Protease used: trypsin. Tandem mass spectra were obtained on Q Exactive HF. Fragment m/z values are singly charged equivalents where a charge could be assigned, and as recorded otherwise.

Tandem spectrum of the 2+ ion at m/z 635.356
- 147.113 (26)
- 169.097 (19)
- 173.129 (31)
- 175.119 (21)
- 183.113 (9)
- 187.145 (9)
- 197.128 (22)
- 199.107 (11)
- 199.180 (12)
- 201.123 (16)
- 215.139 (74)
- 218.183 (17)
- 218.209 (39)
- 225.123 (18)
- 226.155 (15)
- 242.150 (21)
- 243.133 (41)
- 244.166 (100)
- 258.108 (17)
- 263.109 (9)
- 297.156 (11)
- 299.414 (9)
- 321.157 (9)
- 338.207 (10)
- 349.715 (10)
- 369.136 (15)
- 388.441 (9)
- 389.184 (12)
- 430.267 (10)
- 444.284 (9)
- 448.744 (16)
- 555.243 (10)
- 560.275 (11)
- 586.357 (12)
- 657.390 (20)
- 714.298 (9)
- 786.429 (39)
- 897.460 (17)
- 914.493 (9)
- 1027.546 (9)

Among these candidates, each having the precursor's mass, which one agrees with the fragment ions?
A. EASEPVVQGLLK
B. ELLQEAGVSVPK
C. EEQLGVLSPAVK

B. Matched b and y ions: 1 for A, 8 for B and 1 for C.

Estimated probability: 99%
Fragment annotation: y1 = 147.113; y2 = 244.166; y4 = 430.267; y6 = 586.357; y7 = 657.390; y8 = 786.429; y9 = 914.493; b2 = 243.133; y2-18 = 226.155; y9-17 = 897.460; y9-18^2 = 448.744; b2-18 = 225.123; b3-18 = 338.207; a2 = 215.139; internal VP = 197.128; internal LQ = 242.150; internal QE = 258.108